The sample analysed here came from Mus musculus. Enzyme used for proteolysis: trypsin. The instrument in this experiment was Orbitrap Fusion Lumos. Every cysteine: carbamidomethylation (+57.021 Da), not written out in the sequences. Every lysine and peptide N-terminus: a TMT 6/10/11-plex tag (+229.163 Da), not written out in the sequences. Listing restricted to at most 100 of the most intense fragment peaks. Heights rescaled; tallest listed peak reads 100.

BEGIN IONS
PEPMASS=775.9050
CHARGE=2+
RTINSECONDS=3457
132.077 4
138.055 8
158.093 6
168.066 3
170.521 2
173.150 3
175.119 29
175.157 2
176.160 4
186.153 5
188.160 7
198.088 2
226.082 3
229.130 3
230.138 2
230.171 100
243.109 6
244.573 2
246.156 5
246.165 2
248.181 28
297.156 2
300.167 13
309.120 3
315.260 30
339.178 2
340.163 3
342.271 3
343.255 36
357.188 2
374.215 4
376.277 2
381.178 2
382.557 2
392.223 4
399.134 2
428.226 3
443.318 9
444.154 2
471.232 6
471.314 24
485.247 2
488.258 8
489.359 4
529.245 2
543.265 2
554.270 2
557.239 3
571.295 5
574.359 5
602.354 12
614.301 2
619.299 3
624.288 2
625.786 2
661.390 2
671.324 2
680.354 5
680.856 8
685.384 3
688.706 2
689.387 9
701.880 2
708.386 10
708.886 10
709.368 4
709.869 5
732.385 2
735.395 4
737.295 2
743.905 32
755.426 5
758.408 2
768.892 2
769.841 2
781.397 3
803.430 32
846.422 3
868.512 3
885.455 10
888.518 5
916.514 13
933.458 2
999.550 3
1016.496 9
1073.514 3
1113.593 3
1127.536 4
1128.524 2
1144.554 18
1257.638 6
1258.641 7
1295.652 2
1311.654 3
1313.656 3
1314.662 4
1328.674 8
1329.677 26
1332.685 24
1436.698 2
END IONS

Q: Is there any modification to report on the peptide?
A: Yes; oxidation on M7.

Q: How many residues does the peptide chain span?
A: 11 amino acid residues.

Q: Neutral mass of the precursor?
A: That works out to 1549.795 Da: (m/z − 1.00728) × 2.

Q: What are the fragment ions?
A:
230.171: tag ion
343.255: b1
803.430: b5
743.905: parent-CH4SO(2+)
315.260: a1
175.119: y1
471.314: b2
1144.554: y10-CH4SO
916.514: b6
602.354: b3
885.455: y8-CH4SO
1016.496: y9-CH4SO
689.387: b4
443.318: a2
488.258: y4
158.093: y1-NH3
471.232: y4-NH3
246.156: y2
574.359: a3
888.518: a6
571.295: y5-CH4SO
374.215: y3
1113.593: b8-CH4SO
999.550: b7-CH4SO
229.130: y2-NH3
357.188: y3-NH3
661.390: a4

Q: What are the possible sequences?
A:
1) IQMSNLM[Oxidation]NQAR (highly likely)
2) IQM[Oxidation]SNLMNQAR (less likely)
Same sequence; the site is what is uncertain.

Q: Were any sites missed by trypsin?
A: Missed cleavages: none.

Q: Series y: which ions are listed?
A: y1, y2, y3 and y4.